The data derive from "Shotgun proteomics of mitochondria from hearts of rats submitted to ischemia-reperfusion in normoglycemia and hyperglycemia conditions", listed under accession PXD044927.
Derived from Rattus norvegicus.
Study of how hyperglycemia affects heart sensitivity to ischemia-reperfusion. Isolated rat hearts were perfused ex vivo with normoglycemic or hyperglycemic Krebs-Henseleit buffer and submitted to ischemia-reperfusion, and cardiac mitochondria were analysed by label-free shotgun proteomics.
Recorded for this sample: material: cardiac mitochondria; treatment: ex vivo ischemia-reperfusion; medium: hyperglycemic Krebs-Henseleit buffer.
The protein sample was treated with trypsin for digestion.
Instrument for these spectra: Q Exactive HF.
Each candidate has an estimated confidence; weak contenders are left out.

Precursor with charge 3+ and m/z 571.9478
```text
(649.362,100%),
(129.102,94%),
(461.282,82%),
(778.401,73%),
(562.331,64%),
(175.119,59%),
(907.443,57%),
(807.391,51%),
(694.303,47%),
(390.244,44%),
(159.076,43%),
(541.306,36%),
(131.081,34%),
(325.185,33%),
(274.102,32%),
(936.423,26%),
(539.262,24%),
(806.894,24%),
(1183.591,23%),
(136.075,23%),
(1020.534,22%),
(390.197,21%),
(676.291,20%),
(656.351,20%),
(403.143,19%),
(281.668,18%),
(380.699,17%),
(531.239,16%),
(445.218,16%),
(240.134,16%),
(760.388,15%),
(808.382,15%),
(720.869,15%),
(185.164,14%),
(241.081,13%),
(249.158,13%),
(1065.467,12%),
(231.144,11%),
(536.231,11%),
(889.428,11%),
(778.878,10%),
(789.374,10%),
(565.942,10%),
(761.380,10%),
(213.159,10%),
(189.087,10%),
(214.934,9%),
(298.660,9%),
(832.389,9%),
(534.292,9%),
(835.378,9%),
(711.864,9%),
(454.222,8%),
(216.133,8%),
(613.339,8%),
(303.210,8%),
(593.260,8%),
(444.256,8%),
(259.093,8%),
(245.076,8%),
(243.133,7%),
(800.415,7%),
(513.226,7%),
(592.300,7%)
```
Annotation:
* 175.119 = y1
* 303.210 = y2
* 390.244 = y3
* 461.282 = y4
* 231.144 = y4^2+
* 562.331 = y5
* 281.668 = y5^2+
* 649.362 = y6
* 325.185 = y6^2+
* 778.401 = y7
* 907.443 = y8
* 454.222 = y8^2+
* 1020.534 = y9
* 1183.591 = y10
* 592.300 = y10^2+
* 656.351 = y11^2+
* 720.869 = y12^2+
* 806.894 = y14^2+
* 159.076 = b2
* 274.102 = b3
* 403.143 = b4
* 531.239 = b5
* 694.303 = b6
* 807.391 = b7
* 936.423 = b8
* 1065.467 = b9
* 444.256 = y4-17
* 760.388 = y7-18
* 761.380 = y7-17
* 380.699 = y7-18^2+
* 889.428 = y8-18
* 445.218 = y8-18^2+
* 711.864 = y12-18^2+
* 513.226 = b5-18
* 676.291 = b6-18
* 789.374 = b7-18
* 131.081 = a2
* 565.942 = precursor-18^3+
* 189.087 = int(ST)
* 216.133 = int(SK)
* 241.081 = int(EE-18)
* 243.133 = int(IE)
* 245.076 = int(DE)
* 259.093 = int(EE)
* 534.292 = int(EKYI)
* 536.231 = int(DEKY)
* 136.075 = Y immonium
Peptide candidates: {"TGDEKYIEESTASKR": "99%"}
PTMs: none | Error: -0.1 ppm | Share of listed intensity explained: 79% | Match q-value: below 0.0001 | Measured neutral mass: 1712.822 Da